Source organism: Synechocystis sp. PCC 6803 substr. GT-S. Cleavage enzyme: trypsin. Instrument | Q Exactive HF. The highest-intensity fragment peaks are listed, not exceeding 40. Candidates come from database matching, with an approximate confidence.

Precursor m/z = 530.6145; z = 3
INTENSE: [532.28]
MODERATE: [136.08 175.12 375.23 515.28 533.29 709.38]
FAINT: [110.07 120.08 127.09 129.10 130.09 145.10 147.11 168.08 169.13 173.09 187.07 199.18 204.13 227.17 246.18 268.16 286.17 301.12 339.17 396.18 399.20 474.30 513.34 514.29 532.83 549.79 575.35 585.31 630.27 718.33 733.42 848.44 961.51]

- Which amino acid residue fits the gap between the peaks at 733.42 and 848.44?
  The spacing of 115.02 matches aspartate (D), whose residue mass is 115.03.

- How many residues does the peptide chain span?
  The peptide has 15 residues.

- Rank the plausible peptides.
  ATTFAHLDGTTVLSR
Est. probability: 99%

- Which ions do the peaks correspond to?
  175.12 y1 +R, 375.23 y3 +LS, 474.30 y4 +V, 575.35 y5 +T, 733.42 y7 +GT, 848.44 y8 +D, 961.51 y9 +L, 549.79 y10++ +H, 585.31 y11++ +A, 709.38 y13++ +TF, 173.09 b2 +AT, 145.10 a2, 110.07 immonium H, 120.08 immonium F

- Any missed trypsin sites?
  Missed cleavages: none.

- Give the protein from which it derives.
  ATP synthase subunit beta (atpD, P26527), residues 330 to 344.

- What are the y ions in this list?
  y1, y3, y4, y5, y7, y8, y9, y10, y11 and y13.

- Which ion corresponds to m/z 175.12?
  Identity of m/z 175.12: y1 - the last residue (R), charge 1+.